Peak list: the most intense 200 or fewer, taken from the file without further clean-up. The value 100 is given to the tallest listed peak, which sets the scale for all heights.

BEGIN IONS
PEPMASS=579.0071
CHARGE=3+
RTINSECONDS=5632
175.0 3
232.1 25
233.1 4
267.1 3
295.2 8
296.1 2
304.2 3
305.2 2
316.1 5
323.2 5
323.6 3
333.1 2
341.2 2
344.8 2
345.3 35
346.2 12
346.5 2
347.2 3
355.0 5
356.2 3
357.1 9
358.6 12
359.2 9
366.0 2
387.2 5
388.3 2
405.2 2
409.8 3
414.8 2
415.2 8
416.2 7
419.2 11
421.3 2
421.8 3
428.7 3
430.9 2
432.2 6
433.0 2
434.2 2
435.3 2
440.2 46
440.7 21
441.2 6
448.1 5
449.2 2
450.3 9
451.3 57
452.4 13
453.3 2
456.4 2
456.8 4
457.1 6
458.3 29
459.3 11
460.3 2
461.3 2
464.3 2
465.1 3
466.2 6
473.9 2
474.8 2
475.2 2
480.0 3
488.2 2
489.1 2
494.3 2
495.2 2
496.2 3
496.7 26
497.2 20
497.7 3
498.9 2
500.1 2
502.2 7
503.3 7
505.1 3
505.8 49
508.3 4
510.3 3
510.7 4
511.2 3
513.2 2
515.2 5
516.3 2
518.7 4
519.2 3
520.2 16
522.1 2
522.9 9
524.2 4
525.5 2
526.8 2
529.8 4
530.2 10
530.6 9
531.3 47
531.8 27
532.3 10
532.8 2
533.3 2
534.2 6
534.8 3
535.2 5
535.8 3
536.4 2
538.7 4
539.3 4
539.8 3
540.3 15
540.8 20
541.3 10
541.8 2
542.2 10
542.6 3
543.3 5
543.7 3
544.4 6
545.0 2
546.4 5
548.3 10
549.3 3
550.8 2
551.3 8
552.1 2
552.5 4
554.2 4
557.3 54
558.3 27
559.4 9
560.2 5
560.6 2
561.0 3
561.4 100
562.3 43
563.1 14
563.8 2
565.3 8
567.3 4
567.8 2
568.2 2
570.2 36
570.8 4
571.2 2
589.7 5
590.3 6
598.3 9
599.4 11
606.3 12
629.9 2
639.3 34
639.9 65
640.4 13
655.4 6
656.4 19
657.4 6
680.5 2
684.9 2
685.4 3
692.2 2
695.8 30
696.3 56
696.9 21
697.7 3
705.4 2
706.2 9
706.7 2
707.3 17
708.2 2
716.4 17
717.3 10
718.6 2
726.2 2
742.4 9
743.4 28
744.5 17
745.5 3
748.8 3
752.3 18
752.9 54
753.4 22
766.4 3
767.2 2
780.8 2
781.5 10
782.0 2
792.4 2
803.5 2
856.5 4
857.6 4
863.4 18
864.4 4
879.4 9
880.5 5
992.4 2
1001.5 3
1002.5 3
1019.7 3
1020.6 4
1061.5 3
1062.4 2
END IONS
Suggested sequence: [+304.2071]-ENPAYLSVVLLGR, near certain, 99%
Calculated mass: 1734.0001 Da
Precursor error: -0.3 ppm
Intensity explained: 32%
Bond coverage: 10 of 12
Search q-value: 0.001
Source protein: Secreted protein (KY5_5459c, A0A291QG25)
Protein positions: 68-80
Taxon: Streptomyces formicae
Measured neutral mass: 1733.999 Da
Order not fixed by the main ion series: E1-N2, P3-A4
Annotated peaks: {"175.0": "y1", "232.1": "y2", "345.3": "y3", "440.2": "y4-18 or b5(2+)", "458.3": "y4", "459.3": "y4+i", "496.7": "b6(2+)", "520.2": "a2", "531.3": "b7-18(2+) or b2-17", "540.8": "b7(2+)", "548.3": "b2", "549.3": "b2+i", "557.3": "y5", "639.3": "b9(2+)", "656.4": "y6", "657.4": "y6+i", "696.3": "b10(2+)", "716.4": "b4", "717.3": "b4+i", "743.4": "y7", "744.5": "y7+i", "752.9": "b11(2+)", "856.5": "y8", "879.4": "b5", "880.5": "b5+i", "1019.7": "y9"}

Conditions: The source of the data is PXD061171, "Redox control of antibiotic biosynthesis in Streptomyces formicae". The sample originates from Streptomyces formicae. Conditions of this sample: material: whole-cell biomass; medium: SFM agar; time: 5 days growth. Digestion of the proteins employed trypsin. Acquired on Orbitrap Eclipse with CID. Expect fragment mass errors of up to 0.5 m/z.